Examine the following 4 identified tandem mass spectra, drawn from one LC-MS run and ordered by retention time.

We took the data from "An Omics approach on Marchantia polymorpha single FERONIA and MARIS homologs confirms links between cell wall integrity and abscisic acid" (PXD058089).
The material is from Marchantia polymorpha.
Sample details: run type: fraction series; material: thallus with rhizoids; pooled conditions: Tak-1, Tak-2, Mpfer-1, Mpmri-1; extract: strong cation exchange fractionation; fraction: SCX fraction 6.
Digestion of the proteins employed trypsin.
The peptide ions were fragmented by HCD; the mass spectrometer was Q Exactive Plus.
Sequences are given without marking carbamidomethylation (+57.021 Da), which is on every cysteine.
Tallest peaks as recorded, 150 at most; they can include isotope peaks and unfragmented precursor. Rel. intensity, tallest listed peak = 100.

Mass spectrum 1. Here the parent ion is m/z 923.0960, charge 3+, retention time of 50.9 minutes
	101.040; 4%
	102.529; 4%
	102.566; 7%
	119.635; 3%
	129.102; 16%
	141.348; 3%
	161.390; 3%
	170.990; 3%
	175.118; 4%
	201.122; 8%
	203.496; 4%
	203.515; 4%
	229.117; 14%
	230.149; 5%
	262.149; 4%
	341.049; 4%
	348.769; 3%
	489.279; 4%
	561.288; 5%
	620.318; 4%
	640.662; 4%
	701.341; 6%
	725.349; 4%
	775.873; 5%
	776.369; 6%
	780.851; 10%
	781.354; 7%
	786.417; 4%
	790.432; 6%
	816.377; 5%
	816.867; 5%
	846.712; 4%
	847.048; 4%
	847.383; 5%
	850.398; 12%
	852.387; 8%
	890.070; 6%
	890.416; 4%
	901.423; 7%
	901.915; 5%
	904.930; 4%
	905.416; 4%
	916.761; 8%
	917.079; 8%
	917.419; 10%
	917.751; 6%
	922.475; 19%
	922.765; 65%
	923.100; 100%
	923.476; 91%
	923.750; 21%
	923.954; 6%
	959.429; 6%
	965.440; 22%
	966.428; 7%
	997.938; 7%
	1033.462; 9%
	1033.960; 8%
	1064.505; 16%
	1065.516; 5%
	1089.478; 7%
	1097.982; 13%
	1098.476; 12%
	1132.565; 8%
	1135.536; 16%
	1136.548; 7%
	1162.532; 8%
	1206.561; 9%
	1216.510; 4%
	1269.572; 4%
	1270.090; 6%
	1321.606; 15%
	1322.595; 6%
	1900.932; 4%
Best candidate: VETNKEAGEEETKDAAVDTEMQVSR selected as M+1 (confidence 99%)
Molecular formula: C111H184N32O48S
Neutral mass: 2766.266 Da (M+1 peak)
Labelled peaks:
965.440  y8
1064.505  y9
1135.536  y10
1321.606  y12
229.117  b2
1097.982  y20++
850.398  y7
1098.476  y20++ M+1
917.419  p-NH3+++ M+1
780.851  b14++
1206.561  y11
1033.462  y19++
917.079  p-NH3+++
1033.960  y19++ M+1
201.122  a2
916.761  p-H2O+++
781.354  b14++ M+1
901.423  b17++
1089.478  y20-NH3++
997.938  y18++
1136.548  y10 M+1
917.751  p-NH3+++ M+2
701.341  b6
776.369  y14++ M+1
775.873  y14++
816.377  b15++
230.149  int. TK
1065.516  y9 M+1
1269.572  y23++
262.149  y2
725.349  y13++
175.118  y1
904.930  y16++
620.318  y5
1216.510  b11
489.279  y4

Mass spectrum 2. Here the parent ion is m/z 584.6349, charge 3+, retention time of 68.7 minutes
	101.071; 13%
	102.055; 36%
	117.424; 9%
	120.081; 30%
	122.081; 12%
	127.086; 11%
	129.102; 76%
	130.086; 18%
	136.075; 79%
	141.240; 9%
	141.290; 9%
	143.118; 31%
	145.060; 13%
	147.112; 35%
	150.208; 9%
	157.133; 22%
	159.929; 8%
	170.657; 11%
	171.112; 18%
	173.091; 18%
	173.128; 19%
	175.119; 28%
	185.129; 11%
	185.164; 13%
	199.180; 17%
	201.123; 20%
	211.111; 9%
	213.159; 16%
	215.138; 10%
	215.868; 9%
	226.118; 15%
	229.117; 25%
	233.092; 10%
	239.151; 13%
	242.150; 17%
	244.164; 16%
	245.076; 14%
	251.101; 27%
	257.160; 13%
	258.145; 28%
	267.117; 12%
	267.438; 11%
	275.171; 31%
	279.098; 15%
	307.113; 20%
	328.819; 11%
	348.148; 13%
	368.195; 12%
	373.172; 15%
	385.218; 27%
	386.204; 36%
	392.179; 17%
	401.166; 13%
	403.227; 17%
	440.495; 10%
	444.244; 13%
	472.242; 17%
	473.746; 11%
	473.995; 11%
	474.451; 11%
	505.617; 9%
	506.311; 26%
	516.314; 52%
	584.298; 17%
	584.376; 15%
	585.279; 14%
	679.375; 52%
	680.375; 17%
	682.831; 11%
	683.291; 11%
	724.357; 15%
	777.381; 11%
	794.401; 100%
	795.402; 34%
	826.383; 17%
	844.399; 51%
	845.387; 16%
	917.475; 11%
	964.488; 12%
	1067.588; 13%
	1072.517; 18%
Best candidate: VKDEVESGLDYLQQK selected as M+1 (confidence 99%)
Molecular formula: C76H123N19O28
Protein: Phospholipid/glycerol acyltransferase domain-containing protein (AXG93_673s1450, A0A176WID5)
Residues: 849-863
Species: Marchantia polymorpha
Neutral mass: 1750.883 Da (M+1 peak)
Labelled peaks:
794.401  y6
136.075  imm. Y
129.102  y1-H2O
679.375  y5
516.314  y4
844.399  b8
102.055  imm. E
386.204  y3-NH3
147.112  y1
795.402  y6 M+1
275.171  y2
258.145  y2-NH3
385.218  y3-H2O
130.086  y1-NH3
1072.517  b10
403.227  y3
680.375  y5 M+1
392.179  int. LDY
584.298  p+++
472.242  b4
826.383  b8-H2O
373.172  int. KDE
101.071  imm. Q
257.160  y2-H2O
444.244  a4
964.488  y8
473.746  y8-H2O++
777.381  y6-NH3

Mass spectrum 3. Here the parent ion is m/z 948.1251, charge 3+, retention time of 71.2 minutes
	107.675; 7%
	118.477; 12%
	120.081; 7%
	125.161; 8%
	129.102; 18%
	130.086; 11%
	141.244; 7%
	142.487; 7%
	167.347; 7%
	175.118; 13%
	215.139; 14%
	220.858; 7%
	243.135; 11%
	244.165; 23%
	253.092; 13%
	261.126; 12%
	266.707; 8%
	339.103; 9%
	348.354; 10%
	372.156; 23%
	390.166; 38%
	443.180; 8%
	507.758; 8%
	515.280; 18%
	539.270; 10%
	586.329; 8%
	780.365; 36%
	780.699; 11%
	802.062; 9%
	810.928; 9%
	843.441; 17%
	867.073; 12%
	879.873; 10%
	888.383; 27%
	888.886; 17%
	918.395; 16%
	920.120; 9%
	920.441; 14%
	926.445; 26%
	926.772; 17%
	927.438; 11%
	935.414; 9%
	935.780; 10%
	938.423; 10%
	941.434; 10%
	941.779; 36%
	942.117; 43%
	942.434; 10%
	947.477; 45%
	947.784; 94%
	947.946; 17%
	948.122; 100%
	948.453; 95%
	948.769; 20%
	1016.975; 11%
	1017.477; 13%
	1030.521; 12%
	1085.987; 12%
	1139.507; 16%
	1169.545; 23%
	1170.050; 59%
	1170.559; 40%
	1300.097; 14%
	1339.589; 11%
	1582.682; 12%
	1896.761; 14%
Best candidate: EIM[+15.9949]LPAHVEESVTETEADKEAPSSPK selected as M+2 (confidence 90%)
Molecular formula: C120H194N30O47S
Protein: Uncharacterized protein (AXG93_2381s1380, A0A176VQ56)
Residues: 2770-2795
Species: Marchantia polymorpha
Neutral mass: 2841.353 Da (M+2 peak)
Labelled peaks:
1170.050  y22++ M+1
942.117  p-NH3+++ M+1
1170.559  y22++ M+2
390.166  b3
941.779  p-NH3+++
1169.545  y22++
372.156  b3-H2O
244.165  y2
515.280  y5
129.102  y1-H2O
843.441  y8
215.139  a2
1017.477  y19++ M+1
1016.975  y19++
243.135  b2
130.086  y1-NH3
941.434  p-H2O+++
586.329  y6

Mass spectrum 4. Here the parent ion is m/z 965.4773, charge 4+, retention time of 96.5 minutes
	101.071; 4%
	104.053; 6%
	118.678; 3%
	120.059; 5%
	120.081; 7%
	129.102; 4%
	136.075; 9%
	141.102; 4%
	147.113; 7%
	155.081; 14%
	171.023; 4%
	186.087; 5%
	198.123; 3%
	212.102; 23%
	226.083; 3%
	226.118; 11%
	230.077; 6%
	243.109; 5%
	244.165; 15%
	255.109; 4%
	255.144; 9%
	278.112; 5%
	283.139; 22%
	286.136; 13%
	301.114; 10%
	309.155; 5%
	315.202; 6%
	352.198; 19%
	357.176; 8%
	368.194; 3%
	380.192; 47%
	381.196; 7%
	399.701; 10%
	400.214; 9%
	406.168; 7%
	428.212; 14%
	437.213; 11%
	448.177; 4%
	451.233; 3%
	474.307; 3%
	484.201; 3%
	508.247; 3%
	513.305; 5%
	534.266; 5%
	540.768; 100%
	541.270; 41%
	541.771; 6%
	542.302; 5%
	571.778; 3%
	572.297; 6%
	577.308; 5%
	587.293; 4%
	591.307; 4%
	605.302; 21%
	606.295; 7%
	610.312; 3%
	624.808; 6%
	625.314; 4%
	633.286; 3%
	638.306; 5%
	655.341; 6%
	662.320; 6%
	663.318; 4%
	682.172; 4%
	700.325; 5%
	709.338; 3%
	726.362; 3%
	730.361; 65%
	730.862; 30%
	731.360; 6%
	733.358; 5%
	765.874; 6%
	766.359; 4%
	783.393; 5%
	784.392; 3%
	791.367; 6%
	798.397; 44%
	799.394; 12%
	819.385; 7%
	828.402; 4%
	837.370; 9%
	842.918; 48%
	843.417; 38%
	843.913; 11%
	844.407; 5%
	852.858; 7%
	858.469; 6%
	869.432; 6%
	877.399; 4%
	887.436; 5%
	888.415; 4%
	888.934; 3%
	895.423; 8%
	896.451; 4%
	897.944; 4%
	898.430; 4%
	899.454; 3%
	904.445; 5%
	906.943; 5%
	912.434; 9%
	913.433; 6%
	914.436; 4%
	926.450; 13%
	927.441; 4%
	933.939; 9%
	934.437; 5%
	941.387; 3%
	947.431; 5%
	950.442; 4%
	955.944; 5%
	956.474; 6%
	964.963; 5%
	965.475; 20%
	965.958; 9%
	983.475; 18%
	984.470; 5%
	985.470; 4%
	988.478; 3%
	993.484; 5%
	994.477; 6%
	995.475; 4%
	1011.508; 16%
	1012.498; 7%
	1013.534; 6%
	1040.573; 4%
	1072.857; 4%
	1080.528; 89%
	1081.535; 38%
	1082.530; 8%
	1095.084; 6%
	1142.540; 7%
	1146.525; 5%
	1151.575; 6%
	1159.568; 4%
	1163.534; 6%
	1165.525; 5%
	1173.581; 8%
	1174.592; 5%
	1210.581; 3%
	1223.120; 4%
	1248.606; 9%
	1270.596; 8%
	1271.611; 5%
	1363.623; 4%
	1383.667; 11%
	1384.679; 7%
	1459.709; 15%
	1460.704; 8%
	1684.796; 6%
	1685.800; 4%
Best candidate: DGIAALNQEVMQLGQSLYNQPGAPGGPAPGGAPEGAEAPK selected as M+1 (confidence 98%)
Molecular formula: C166H261N47O57S
Protein: Uncharacterized protein (AXG93_1409s1230, A0A176WKT2)
Residues: 656-695
Species: Marchantia polymorpha
Neutral mass: 3857.880 Da (M+1 peak)
Labelled peaks:
540.768  y12++
1080.528  y12
730.361  y17++
842.918  y20++
380.192  int. PGAPG
798.397  y8
541.270  y12++ M+1
1081.535  y12 M+1
843.417  y20++ M+1
730.862  y17++ M+1
212.102  int. PGG
283.139  int. QPG
983.475  y11
1011.508  b10
1459.709  y17
244.165  y2
155.081  int. PG
428.212  b5
926.450  y10
286.136  b3
799.394  y8 M+1
1383.667  b13
437.213  int. PGAPGG
226.118  int. QP
843.913  y20++ M+2
399.701  y8++
1248.606  y14
912.434  b9
136.075  imm. Y
357.176  b4
895.423  b9-NH3
1082.530  y12 M+2
1460.704  y17 M+1
1270.596  b12
406.168  int. YNQ
381.196  int. PGAPG M+1
1384.679  b13 M+1
1142.540  b11
147.113  y1
541.771  y12++ M+2
913.433  b9 M+1
869.432  y9
655.341  b7
1684.796  y20
315.202  y3
572.297  y6
994.477  b10-NH3
104.053  imm. M
731.360  y17++ M+2
765.874  y18++
624.808  y14++
1151.575  y13
783.393  b8
309.155  int. PGGP
984.470  y11 M+1
278.112  int. YN
638.306  b7-NH3
243.109  int. NQ
186.087  int. GQ
906.943  y21++
993.484  b10-H2O
844.407  y20++ M+3
1685.800  y20 M+1
101.071  imm. Q
897.944  y21-H2O++
995.475  b10-NH3 M+1
898.430  y21-NH3++
914.436  b9 M+2
766.359  b8-NH3
625.314  y14++ M+1
129.102  y1-H2O
985.470  y11 M+2
198.123  int. QP-CO
484.201  int. PEGAE
784.392  b8 M+1